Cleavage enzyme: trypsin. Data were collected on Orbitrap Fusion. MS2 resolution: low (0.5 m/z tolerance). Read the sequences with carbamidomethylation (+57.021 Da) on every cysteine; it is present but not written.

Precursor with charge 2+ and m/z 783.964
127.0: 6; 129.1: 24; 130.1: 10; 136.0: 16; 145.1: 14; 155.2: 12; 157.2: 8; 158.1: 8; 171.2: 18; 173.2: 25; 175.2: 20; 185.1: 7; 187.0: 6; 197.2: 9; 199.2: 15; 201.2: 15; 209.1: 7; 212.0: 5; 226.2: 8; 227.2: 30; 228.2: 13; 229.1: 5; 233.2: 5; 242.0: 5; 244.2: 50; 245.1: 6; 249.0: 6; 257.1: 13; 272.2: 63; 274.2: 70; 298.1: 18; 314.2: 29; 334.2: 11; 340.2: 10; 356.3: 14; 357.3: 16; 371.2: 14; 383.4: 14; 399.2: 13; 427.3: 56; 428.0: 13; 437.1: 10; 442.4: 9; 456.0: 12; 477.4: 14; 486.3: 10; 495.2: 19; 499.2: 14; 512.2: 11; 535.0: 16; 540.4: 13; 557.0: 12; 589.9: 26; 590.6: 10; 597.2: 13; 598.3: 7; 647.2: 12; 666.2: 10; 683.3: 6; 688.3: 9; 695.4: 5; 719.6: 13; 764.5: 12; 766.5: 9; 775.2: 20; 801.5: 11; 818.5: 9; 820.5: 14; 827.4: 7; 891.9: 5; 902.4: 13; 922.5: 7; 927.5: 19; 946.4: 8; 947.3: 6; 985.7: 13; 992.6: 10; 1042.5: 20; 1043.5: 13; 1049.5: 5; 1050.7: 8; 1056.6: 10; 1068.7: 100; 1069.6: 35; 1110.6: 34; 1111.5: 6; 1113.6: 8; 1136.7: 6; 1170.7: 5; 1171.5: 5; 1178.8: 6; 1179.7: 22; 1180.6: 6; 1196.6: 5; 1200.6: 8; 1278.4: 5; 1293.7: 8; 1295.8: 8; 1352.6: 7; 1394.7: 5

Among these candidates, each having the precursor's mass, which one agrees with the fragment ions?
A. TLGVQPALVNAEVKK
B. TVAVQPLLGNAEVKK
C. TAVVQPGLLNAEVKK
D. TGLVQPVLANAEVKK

Option C.

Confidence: high
Labelled peaks:
y10+	1068.7
b3+	272.2
a3+	244.2
y10+ iso1	1069.6
b2+	173.2
y1-H2O+	129.1
y11-NH3+	1179.7
precursor-H2O++	775.2
y10++	535.0
y3-NH3+	357.3
a2+	145.1
b4+	371.2
y3-H2O+	356.3
b5+	499.2
b2-H2O+	155.2
y7+	801.5
y4-NH3+ or y9++	486.3
b8+	766.5
y6+	688.3
y12+	1295.8
y10-H2O+	1050.7
y11-H2O+	1178.8
y11-NH3+ iso1	1180.6
y11+	1196.6
y13+	1394.7